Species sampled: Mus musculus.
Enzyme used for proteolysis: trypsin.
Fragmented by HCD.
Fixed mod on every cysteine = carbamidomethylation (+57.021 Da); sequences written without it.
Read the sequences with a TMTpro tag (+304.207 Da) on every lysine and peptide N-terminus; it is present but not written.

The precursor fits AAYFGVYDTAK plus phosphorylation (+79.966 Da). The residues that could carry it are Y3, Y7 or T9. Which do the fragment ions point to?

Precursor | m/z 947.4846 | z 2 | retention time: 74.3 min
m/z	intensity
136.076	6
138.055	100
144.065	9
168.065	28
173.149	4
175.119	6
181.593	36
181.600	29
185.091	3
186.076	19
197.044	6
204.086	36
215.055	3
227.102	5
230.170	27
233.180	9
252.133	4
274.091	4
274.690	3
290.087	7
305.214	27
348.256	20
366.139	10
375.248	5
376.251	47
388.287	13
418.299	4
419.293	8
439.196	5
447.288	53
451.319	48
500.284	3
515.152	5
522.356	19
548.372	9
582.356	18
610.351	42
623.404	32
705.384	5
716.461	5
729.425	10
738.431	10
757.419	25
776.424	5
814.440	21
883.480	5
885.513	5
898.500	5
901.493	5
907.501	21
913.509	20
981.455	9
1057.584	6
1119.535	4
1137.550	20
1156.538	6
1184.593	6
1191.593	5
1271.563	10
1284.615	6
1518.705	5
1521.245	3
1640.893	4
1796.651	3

For y3 at 623.404, y4 at 738.431 and b8 at 1271.563, Y7 gives a match and placement on T9 gives none. The signal assigned to b3 at 610.351, b4 at 757.419 and b5 at 814.440 is compatible with Y7 and not with Y3. Assigned site Y7: AAYFGVY[Phospho]DTAK.

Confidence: secure
Fragment annotation:
- Y immonium, 136.076
- cleaved tag, 305.214
- a1, 348.256
- b1, 376.251
- a2, 419.293
- internal AYFG, 439.196
- b2, 447.288
- y1, 451.319
- internal GVY[Phospho]D, 515.152
- y2, 522.356
- a3, 582.356
- b3, 610.351
- y3, 623.404
- a4, 729.425
- y4, 738.431
- b4, 757.419
- b5, 814.440
- a6, 885.513
- prec-H3PO4^2, 898.500
- b6, 913.509
- y5, 981.455
- y7-H2O, 1119.535
- y7, 1137.550
- b7, 1156.538
- b8, 1271.563
- y8, 1284.615
- y10, 1518.705